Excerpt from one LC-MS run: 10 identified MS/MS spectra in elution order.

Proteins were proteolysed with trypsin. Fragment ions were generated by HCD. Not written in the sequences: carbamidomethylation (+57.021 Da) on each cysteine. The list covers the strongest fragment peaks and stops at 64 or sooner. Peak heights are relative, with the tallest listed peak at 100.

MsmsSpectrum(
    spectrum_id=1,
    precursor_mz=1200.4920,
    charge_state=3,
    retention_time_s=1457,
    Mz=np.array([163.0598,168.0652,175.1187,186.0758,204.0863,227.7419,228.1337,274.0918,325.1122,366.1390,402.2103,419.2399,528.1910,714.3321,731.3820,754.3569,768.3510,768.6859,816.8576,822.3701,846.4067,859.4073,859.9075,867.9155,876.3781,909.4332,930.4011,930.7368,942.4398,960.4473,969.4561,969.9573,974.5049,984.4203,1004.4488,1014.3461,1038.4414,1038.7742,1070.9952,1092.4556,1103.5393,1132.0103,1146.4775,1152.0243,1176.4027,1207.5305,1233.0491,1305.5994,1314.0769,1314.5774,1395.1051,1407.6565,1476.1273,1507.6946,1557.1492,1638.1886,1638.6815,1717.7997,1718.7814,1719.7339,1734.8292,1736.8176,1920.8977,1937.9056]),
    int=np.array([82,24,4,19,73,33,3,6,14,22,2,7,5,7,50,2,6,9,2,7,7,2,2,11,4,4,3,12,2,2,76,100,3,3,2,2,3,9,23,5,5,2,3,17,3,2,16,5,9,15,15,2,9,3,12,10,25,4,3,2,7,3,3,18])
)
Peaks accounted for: 168.0652 -> HexNAc-2H2O oxonium | 175.1187 -> y1 | 186.0758 -> HexNAc-H2O oxonium | 204.0863 -> HexNAc oxonium | 228.1337 -> b2 | 366.1390 -> HexHexNAc oxonium | 402.2103 -> y3-NH3 | 419.2399 -> y3 | 528.1910 -> Hex2HexNAc oxonium | 714.3321 -> Y2+++ | 731.3820 -> y6 | 754.3569 -> y13++ | 768.3510 -> Y3+++ | 768.6859 -> Y3+++ isotope | 822.3701 -> Y4+++ | 846.4067 -> y7 | 867.9155 -> Y0++ | 876.3781 -> Y5+++ | 969.4561 -> Y1++ | 969.9573 -> Y1++ isotope | 974.5049 -> y8 | 1004.4488 -> b9 | 1070.9952 -> Y2++ | 1103.5393 -> y9 | 1152.0243 -> Y3++ | 1233.0491 -> Y4++ | 1305.5994 -> y11 | 1314.0769 -> Y5++ | 1314.5774 -> Y5++ isotope | 1507.6946 -> y13 | 1734.8292 -> Y0 | 1937.9056 -> Y1
Top candidate: INTTSDEKDPTNPFR plus an N-glycan near 1865 Da; its composition is open
Certainty: highly likely

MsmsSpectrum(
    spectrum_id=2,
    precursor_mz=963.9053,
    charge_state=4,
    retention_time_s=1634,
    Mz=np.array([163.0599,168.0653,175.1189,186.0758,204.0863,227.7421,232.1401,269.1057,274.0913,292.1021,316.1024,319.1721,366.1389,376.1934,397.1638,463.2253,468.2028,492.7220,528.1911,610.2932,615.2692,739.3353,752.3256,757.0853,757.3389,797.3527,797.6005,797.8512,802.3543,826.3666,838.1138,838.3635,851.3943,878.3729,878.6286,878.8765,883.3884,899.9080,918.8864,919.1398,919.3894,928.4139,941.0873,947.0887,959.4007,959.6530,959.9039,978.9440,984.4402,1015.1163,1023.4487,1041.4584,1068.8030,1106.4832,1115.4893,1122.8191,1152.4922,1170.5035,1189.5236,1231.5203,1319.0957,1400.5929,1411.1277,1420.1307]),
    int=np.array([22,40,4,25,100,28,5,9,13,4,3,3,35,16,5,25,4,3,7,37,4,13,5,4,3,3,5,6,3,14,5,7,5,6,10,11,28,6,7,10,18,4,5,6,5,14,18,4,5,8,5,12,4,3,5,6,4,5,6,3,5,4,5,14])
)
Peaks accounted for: 168.0653 -> HexNAc-2H2O oxonium | 175.1189 -> y1 | 186.0758 -> HexNAc-H2O oxonium | 204.0863 -> HexNAc oxonium | 232.1401 -> y2 | 269.1057 -> b2 | 319.1721 -> y3 | 366.1389 -> HexHexNAc oxonium | 376.1934 -> y4 | 397.1638 -> b3 | 463.2253 -> y5 | 468.2028 -> b4 | 492.7220 -> y10++ | 528.1911 -> Hex2HexNAc oxonium | 610.2932 -> y6 | 615.2692 -> b5 | 739.3353 -> y7 | 752.3256 -> b6 | 802.3543 -> b23+++ | 826.3666 -> y8 | 851.3943 -> b7 | 883.3884 -> y9 | 947.0887 -> Y1+++ | 984.4402 -> y10 | 1023.4487 -> y11-H2O | 1041.4584 -> y11 | 1068.8030 -> Y3+++ | 1122.8191 -> Y4+++ | 1152.4922 -> y12-H2O | 1170.5035 -> y12 | 1400.5929 -> y14 | 1420.1307 -> Y1++
Top candidate: MHQAFHVNATVTEEGTGSEFSGSGR carrying about 1216 Da of N-glycan of unsettled composition
Certainty: highly likely

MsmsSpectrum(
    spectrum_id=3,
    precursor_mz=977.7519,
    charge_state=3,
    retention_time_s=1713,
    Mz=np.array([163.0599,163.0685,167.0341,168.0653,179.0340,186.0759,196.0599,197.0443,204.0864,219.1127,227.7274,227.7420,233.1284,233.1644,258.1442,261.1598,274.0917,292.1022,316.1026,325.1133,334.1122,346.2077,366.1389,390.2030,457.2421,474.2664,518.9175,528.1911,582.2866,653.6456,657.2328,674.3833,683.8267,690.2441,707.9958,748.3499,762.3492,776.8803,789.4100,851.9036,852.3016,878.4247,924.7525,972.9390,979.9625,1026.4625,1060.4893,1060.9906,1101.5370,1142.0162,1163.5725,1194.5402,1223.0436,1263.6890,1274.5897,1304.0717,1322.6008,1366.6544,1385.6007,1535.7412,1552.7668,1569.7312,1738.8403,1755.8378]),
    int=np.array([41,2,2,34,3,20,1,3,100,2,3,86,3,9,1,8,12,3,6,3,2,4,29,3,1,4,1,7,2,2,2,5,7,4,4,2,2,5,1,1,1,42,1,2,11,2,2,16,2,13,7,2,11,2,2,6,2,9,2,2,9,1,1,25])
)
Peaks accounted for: 168.0653 -> HexNAc-2H2O oxonium | 186.0759 -> HexNAc-H2O oxonium | 204.0864 -> HexNAc oxonium | 233.1644 -> a2 | 258.1442 -> y2-NH3 | 261.1598 -> b2 | 346.2077 -> y3 | 366.1389 -> HexHexNAc oxonium | 390.2030 -> b3 | 457.2421 -> y4-NH3 | 474.2664 -> y4 | 528.1911 -> Hex2HexNAc oxonium | 582.2866 -> y10++ | 653.6456 -> Y2+++ | 674.3833 -> y6 | 776.8803 -> Y0++ | 789.4100 -> y7 | 878.4247 -> Y1++ | 979.9625 -> Y2++ | 1060.9906 -> Y3++ | 1142.0162 -> Y4++ | 1163.5725 -> y10 | 1223.0436 -> Y5++ | 1274.5897 -> y11-H2O | 1552.7668 -> Y0 | 1755.8378 -> Y1
Top candidate: FLEPYNDSIQAQK, glycosylated (about 1378 Da of glycan, composition uncertain)
Certainty: highly likely

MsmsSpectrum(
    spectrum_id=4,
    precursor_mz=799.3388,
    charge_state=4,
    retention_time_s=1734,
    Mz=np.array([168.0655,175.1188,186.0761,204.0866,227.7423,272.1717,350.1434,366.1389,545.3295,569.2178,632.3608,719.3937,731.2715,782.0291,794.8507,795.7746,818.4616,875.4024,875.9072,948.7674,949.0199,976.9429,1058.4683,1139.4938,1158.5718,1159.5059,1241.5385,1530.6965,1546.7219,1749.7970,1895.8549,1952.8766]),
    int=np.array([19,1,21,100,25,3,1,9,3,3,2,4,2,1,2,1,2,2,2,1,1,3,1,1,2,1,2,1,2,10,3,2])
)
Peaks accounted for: 168.0655 -> HexNAc-2H2O oxonium | 186.0761 -> HexNAc-H2O oxonium | 204.0866 -> HexNAc oxonium | 366.1389 -> HexHexNAc oxonium | 545.3295 -> y5 | 632.3608 -> y6 | 719.3937 -> y7 | 818.4616 -> y8 | 875.4024 -> Y1++ | 875.9072 -> Y1++ isotope | 976.9429 -> Y2++ | 1546.7219 -> Y0 | 1749.7970 -> Y1 | 1895.8549 -> Y1+Fuc | 1952.8766 -> Y2
Top candidate: GN(HexNAc5Hex3Fuc1)YSCFVSSPSITK
Certainty: highly likely
Molecular formula: C131H208N22O67S
Calculated monoisotopic mass: 3193.3266 Da
Precursor error: -0.2 ppm

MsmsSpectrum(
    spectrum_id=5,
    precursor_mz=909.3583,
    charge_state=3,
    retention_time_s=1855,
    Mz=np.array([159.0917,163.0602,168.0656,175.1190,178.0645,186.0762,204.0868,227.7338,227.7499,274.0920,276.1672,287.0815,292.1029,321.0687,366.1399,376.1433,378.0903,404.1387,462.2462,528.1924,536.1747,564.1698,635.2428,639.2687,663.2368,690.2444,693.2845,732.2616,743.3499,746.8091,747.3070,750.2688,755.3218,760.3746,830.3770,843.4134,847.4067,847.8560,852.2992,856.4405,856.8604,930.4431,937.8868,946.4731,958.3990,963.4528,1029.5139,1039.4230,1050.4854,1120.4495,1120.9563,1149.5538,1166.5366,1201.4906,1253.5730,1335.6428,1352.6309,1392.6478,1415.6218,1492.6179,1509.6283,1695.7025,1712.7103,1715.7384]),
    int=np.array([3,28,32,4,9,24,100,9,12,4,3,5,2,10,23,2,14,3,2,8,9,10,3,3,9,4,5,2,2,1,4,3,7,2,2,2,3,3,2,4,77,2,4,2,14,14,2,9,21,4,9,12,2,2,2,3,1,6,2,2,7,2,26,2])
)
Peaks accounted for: 159.0917 -> immonium W | 168.0656 -> HexNAc-2H2O oxonium | 175.1190 -> y1 | 186.0762 -> HexNAc-H2O oxonium | 204.0868 -> HexNAc oxonium | 276.1672 -> y2 | 321.0687 -> b2 | 366.1399 -> HexHexNAc oxonium | 378.0903 -> b3 | 404.1387 -> int(CGW) | 462.2462 -> y3 | 528.1924 -> Hex2HexNAc oxonium | 536.1747 -> a4 | 564.1698 -> b4 | 635.2428 -> a5 | 639.2687 -> Y2+++ | 663.2368 -> b5 | 693.2845 -> Y3+++ | 732.2616 -> b6-H2O | 743.3499 -> y6-NH3 | 747.3070 -> Y4+++ | 750.2688 -> b6 | 755.3218 -> Y0++ | 760.3746 -> y6 | 830.3770 -> y7-NH3 | 847.4067 -> y7 | 856.8604 -> Y1++ | 946.4731 -> y8 | 958.3990 -> Y2++ | 1039.4230 -> Y3++ | 1120.4495 -> Y4++ | 1120.9563 -> Y4++ isotope | 1201.4906 -> Y5++ | 1509.6283 -> Y0 | 1712.7103 -> Y1
Top candidate: CCGWVSPSNWTR, glycosylated (about 1216 Da of glycan, composition uncertain)
Certainty: highly likely

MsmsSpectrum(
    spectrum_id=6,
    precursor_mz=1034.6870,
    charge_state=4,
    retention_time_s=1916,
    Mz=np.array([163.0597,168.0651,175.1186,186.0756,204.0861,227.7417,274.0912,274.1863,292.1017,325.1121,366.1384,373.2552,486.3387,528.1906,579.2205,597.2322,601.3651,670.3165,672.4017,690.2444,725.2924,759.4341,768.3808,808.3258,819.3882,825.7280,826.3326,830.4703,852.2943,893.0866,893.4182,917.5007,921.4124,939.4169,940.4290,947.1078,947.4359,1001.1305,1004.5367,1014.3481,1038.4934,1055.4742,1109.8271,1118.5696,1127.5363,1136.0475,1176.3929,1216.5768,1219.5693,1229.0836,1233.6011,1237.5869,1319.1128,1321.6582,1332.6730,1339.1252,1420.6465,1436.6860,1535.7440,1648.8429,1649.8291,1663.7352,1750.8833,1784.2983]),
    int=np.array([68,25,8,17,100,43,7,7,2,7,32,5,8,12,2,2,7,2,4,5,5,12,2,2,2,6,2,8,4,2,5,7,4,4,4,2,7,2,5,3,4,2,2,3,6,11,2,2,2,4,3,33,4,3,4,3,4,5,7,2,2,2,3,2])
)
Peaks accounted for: 168.0651 -> HexNAc-2H2O oxonium | 175.1186 -> y1 | 186.0756 -> HexNAc-H2O oxonium | 204.0861 -> HexNAc oxonium | 274.1863 -> y2 | 366.1384 -> HexHexNAc oxonium | 373.2552 -> y3 | 486.3387 -> y4 | 528.1906 -> Hex2HexNAc oxonium | 579.2205 -> b5-H2O | 597.2322 -> b5 | 601.3651 -> y5 | 672.4017 -> y6 | 725.2924 -> b6 | 759.4341 -> y7 | 808.3258 -> b7-H2O | 826.3326 -> b7 | 830.4703 -> y8 | 893.0866 -> Y2+++ | 893.4182 -> Y2+++ isotope | 917.5007 -> y9 | 921.4124 -> b8-H2O | 939.4169 -> b8 | 947.1078 -> Y3+++ | 1001.1305 -> Y4+++ | 1004.5367 -> y10 | 1038.4934 -> b9 | 1118.5696 -> y11 | 1136.0475 -> Y0++ | 1216.5768 -> y12-NH3 | 1233.6011 -> y12 | 1237.5869 -> Y1++ | 1332.6730 -> y13 | 1339.1252 -> Y2++
Top candidate: YTCTAQTIVDNSSASADLVVR carrying about 1865 Da of N-glycan of unsettled composition
Certainty: highly likely

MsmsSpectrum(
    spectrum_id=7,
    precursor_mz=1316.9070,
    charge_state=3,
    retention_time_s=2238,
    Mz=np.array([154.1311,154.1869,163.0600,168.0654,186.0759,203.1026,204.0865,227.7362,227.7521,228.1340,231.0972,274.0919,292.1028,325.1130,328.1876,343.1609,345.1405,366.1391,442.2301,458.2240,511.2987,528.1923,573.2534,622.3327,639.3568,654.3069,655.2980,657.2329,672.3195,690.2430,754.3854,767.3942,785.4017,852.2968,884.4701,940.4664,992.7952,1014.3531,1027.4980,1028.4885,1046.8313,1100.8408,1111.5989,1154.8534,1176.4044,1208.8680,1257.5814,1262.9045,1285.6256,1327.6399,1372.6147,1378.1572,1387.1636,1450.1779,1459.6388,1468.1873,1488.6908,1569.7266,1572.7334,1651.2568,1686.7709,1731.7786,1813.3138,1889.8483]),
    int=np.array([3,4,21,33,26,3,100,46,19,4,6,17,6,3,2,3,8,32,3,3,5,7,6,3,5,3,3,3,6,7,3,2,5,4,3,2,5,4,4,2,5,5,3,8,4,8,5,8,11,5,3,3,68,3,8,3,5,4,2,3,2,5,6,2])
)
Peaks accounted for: 168.0654 -> HexNAc-2H2O oxonium | 186.0759 -> HexNAc-H2O oxonium | 203.1026 -> a2 | 204.0865 -> HexNAc oxonium | 228.1340 -> int(NL) | 231.0972 -> b2 | 328.1876 -> int(LDV) | 343.1609 -> int(NLD) | 345.1405 -> b3 | 366.1391 -> HexHexNAc oxonium | 442.2301 -> int(NLDV) | 458.2240 -> b4 | 511.2987 -> y4 | 528.1923 -> Hex2HexNAc oxonium | 573.2534 -> b5 | 622.3327 -> y5-NH3 | 639.3568 -> y5 | 654.3069 -> b6-H2O | 655.2980 -> b6-NH3 | 672.3195 -> b6 | 754.3854 -> y6 | 767.3942 -> b7-H2O | 785.4017 -> b7 | 884.4701 -> b8 | 940.4664 -> y7 | 992.7952 -> Y2+++ | 1027.4980 -> y8 | 1046.8313 -> Y3+++ | 1100.8408 -> Y4+++ | 1111.5989 -> b10 | 1154.8534 -> Y5+++ | 1257.5814 -> y10 | 1285.6256 -> Y0++ | 1372.6147 -> y11 | 1387.1636 -> Y1++ | 1459.6388 -> y12 | 1488.6908 -> Y2++ | 1569.7266 -> Y3++ | 1572.7334 -> y13 | 1686.7709 -> y14 | 1731.7786 -> Y5++
Top candidate: TENLDVIVNISDTESWDQHVQK, glycosylated (about 1378 Da of glycan, composition uncertain)
Certainty: highly likely

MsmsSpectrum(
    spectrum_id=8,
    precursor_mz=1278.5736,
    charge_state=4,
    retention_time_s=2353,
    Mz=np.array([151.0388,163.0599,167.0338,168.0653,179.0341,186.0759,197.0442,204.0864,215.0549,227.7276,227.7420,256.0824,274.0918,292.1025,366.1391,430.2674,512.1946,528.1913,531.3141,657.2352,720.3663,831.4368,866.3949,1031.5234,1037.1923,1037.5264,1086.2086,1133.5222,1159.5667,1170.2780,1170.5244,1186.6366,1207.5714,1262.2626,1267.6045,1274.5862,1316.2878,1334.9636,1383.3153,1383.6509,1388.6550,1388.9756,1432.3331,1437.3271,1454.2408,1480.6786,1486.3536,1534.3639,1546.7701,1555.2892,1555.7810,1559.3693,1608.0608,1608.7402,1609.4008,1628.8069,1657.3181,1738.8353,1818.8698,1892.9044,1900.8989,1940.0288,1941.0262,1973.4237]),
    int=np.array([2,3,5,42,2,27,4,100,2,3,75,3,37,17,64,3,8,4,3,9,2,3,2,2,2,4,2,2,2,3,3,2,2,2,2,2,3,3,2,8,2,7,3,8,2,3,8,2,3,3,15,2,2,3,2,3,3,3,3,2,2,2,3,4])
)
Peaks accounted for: 168.0653 -> HexNAc-2H2O oxonium | 186.0759 -> HexNAc-H2O oxonium | 204.0864 -> HexNAc oxonium | 274.0918 -> NeuAc-H2O oxonium | 292.1025 -> NeuAc oxonium | 366.1391 -> HexHexNAc oxonium | 430.2674 -> y4 | 528.1913 -> Hex2HexNAc oxonium | 531.3141 -> y5 | 657.2352 -> HexHexNAcNeuAc oxonium | 831.4368 -> y7 | 866.3949 -> b8 | 1037.1923 -> Y1+++ | 1037.5264 -> Y1+++ isotope | 1186.6366 -> y10 | 1274.5862 -> b12-NH3 | 1555.2892 -> Y1++ | 1818.8698 -> Y4++ | 1940.0288 -> y17 | 1941.0262 -> y17 isotope
Top candidate: VDHESLNATPQVAMQVLEIHYTPSVK plus an N-glycan near 2205 Da; its composition is open
Certainty: highly likely

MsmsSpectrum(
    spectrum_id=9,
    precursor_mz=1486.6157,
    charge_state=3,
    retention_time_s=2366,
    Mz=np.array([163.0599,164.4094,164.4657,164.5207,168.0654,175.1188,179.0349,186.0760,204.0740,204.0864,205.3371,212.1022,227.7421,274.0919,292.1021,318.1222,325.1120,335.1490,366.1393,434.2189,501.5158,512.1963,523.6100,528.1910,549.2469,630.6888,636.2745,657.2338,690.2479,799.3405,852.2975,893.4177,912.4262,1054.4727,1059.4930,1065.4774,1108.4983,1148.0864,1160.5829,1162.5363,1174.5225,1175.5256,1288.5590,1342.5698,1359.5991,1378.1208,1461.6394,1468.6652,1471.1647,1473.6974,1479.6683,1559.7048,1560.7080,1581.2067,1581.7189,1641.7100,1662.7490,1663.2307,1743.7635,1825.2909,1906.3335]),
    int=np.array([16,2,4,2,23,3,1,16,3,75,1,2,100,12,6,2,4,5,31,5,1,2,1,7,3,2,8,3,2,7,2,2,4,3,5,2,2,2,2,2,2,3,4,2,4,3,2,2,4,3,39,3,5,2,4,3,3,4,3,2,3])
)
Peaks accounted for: 168.0654 -> HexNAc-2H2O oxonium | 175.1188 -> y1 | 186.0760 -> HexNAc-H2O oxonium | 204.0864 -> HexNAc oxonium | 212.1022 -> int(PN) | 318.1222 -> y2-NH3 | 335.1490 -> y2 | 366.1393 -> HexHexNAc oxonium | 434.2189 -> y3 | 528.1910 -> Hex2HexNAc oxonium | 549.2469 -> y4 | 636.2745 -> y5 | 799.3405 -> y6 | 912.4262 -> y7 | 1054.4727 -> Y2+++ | 1059.4930 -> y8 | 1065.4774 -> y19++ | 1108.4983 -> Y3+++ | 1174.5225 -> y9 | 1175.5256 -> y9 isotope | 1288.5590 -> y10 | 1342.5698 -> y11-NH3 | 1359.5991 -> y11 | 1378.1208 -> Y0++ | 1479.6683 -> Y1++ | 1559.7048 -> y13 | 1560.7080 -> y13 isotope | 1581.2067 -> Y2++ | 1581.7189 -> b16
Top candidate: LPNETAGPETGESLANDFLYSDVCR carrying about 1703 Da of N-glycan of unsettled composition
Certainty: highly likely

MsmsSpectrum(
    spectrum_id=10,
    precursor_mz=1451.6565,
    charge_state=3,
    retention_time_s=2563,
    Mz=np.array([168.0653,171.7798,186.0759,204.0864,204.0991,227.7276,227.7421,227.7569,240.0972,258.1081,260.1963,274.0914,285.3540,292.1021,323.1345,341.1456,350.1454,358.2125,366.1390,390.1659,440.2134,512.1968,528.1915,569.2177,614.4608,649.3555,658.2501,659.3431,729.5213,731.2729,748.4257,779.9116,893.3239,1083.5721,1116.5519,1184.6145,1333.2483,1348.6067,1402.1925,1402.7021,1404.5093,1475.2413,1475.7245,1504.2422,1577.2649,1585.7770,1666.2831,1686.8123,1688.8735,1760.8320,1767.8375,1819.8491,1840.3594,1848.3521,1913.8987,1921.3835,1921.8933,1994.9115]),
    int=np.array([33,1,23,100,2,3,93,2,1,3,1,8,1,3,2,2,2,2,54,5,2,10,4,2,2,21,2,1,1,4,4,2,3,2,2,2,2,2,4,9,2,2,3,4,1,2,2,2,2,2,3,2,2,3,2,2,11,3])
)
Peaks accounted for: 168.0653 -> HexNAc-2H2O oxonium | 186.0759 -> HexNAc-H2O oxonium | 204.0864 -> HexNAc oxonium | 240.0972 -> b2-H2O | 258.1081 -> b2 | 260.1963 -> y2 | 341.1456 -> b3-H2O | 358.2125 -> int(PFL) | 366.1390 -> HexHexNAc oxonium | 390.1659 -> int(PYE) | 440.2134 -> b4-H2O | 512.1968 -> HexHexNAcFuc oxonium | 528.1915 -> Hex2HexNAc oxonium | 649.3555 -> y5 | 748.4257 -> y6 | 1083.5721 -> y9 | 1116.5519 -> b10 | 1184.6145 -> y10 | 1402.1925 -> Y1++ | 1402.7021 -> Y1++ isotope | 1475.2413 -> Y1+Fuc++
Top candidate: EQTVSDPFLVVSNTSTFVPYEIK plus an N-glycan near 1753 Da; its composition is open
Certainty: highly likely